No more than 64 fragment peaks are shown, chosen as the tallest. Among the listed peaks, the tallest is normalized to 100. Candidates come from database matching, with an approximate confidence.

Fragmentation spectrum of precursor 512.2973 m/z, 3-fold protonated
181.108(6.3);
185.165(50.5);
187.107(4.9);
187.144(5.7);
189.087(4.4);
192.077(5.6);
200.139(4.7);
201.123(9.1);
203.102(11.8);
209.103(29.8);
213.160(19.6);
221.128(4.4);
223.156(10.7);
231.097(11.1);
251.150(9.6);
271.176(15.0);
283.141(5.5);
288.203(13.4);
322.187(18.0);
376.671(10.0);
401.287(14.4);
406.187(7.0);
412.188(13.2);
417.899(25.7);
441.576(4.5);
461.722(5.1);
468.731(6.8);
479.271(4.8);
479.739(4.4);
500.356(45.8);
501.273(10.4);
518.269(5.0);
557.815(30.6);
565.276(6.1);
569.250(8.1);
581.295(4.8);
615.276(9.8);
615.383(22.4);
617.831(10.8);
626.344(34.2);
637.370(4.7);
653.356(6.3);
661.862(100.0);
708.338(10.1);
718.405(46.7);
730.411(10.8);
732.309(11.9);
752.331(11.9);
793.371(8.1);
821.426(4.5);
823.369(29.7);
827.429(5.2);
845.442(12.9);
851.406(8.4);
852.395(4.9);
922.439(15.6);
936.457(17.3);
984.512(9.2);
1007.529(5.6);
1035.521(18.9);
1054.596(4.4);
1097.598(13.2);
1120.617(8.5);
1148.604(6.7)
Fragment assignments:
mz,ion
288.203,y2
401.287,y3
500.356,y4
615.383,y5
730.411,y6
845.442,y7
501.273,y8^2
557.815,y9^2
626.344,y10^2
417.899,y10^3
661.862,y11^2
441.576,y11^3
718.405,y12^2
479.271,y12^3
213.160,b2
1035.521,b9
518.269,b9^2
271.176,y2-NH3
827.429,y7-H2O
984.512,y8-NH3
1097.598,y9-NH3
617.831,y10-NH3^2
653.356,y11-NH3^2
185.165,a2
1007.529,a9
181.108,AH-CO internal
209.103,AH internal
223.156,HI-CO internal
251.150,HI internal
322.187,LAH internal
Plausible peptides:
  VLAHIRDDDVIIR, confident
Elemental formula: C67H115N21O20
Bond coverage: 11 of 12
Source protein: Disintegrin and metalloproteinase domain-containing protein 17 (ADAM17, P78536)
Position in protein: 127-139
Taxon: Homo sapiens
Neutral mass: 1533.870 Da
Order not fixed by the main ion series: I12-R13

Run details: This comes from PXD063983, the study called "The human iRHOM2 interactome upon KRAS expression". Taxonomy: Homo sapiens. Sample conditions: material: cells (anti-HA immunoprecipitate); genotype: HA-iRhom2 wild type; treatment: KRAS G12V expression; medium: DMEM high glucose with 10% FBS; extract: anti-HA pull-down, on-bead tryptic digest. Protein digestion was performed with trypsin. Spectra from Q Exactive, fragmentation method HCD.